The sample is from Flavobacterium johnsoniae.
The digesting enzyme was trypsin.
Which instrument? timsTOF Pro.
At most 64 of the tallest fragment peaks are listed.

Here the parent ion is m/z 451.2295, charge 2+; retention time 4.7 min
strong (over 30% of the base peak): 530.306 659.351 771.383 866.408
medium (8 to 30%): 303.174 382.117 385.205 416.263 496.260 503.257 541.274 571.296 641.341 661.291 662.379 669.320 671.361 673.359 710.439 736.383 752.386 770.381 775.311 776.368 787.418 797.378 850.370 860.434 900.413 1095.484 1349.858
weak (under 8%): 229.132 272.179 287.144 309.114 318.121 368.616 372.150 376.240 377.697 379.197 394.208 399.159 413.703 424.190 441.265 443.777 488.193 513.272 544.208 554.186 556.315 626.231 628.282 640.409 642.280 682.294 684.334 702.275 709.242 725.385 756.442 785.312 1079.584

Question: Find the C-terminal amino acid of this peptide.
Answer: The residue is arginine (R).

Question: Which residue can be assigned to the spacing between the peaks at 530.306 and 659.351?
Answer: Here the gap is 129.045, a match for glutamate (E) with its residue mass of 129.043.

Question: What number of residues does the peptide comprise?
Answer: The peptide has 7 residues.

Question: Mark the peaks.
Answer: {"y3": 416.263, "y4": 530.306, "y5": 659.351, "y6++": 394.208, "b3": 372.150, "y5-H2O": 641.341, "y6-NH3": 770.381, "y6-H2O++": 385.205}

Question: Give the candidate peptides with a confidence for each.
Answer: NQENQLR
Assignment confidence: 99%
Runners-up: none found